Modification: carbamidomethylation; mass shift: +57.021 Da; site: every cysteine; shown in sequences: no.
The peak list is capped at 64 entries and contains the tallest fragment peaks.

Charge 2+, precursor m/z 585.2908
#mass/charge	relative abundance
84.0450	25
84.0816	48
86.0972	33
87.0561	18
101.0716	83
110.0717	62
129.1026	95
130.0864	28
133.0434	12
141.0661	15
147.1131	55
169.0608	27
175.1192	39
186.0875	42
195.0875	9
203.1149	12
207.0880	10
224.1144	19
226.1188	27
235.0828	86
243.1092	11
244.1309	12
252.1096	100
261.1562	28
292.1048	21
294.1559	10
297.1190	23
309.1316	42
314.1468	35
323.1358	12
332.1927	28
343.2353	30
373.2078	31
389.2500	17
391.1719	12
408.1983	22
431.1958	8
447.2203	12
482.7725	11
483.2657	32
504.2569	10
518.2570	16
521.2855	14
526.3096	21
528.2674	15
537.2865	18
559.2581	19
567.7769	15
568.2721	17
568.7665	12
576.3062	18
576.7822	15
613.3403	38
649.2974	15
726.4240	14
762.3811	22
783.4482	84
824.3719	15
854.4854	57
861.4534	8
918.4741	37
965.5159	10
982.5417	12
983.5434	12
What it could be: {"NHGVIMADANK": 0.99}
Modified residues: none
Monoisotopic mass: 1168.5659 Da
Bond coverage: 10 of 10
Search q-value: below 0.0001
Measured neutral mass: 1168.567 Da
Identified fragments: 252.11: b2, 129.10: y1-18, 235.08: b2-17, 110.07: imm H, 147.11: y1, 84.08: imm K-17, 309.13: b3, 918.47: y9, 86.10: imm L/I, 332.19: y3, 130.09: y1-17, 261.16: y2, 762.38: y7, 408.20: b4, 292.10: b3-17, 224.11: a2, 87.06: a1, 518.26: y5, 649.30: y6, 528.27: y10^2, 576.78: precursor-17^2, 521.29: b5, 447.22: y4, 391.17: b4-17, 244.13: y2-17, 294.16: int. HGV, 504.26: b5-17, 195.09: int. HG, 431.20: int. IMAD, 861.45: y8
Probably mixed in: ANQAGLSHTIR, charge 2, m/z 584.32; its peaks: 175.12: y1, 186.09: b2, 314.15: b3, 389.25: y3, 526.31: y4, 613.34: y5, 726.42: y6, 783.45: y7, 854.49: y8, 982.54: y9

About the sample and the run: The proteins underwent trypsin digestion. Fragmentation method: HCD.